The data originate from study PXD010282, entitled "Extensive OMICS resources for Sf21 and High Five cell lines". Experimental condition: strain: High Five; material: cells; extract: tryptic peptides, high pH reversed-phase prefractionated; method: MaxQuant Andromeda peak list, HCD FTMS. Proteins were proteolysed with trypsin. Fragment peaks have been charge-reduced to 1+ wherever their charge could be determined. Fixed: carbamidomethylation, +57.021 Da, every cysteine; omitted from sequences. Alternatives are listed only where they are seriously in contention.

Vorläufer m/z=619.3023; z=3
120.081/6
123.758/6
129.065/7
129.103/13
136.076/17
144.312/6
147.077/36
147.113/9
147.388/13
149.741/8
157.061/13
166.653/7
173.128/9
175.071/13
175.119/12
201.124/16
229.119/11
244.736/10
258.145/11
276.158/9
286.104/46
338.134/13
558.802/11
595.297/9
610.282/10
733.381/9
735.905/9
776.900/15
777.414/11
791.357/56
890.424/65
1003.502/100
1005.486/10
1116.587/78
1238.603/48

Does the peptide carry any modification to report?
Yes, list deamidation on N11.

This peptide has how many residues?
16 residues long.

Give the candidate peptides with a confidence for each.
* SSESSYVILVN[+0.9840]REDEK	0.90

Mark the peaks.
y(1)	147.11
y(2)	276.16
y(6)	791.36
y(7)	890.42
y(8)	1003.50
y(9)	1116.59
y(9)++	558.80
y(12)++	733.38
y(13)++	776.90
b(2)	175.07
y(1)-H2O	129.10
y(2)-H2O	258.15
b(2)-H2O	157.06
b(3)-H2O	286.10
a(2)	147.08
int SSY	338.13
Imm-Y	136.08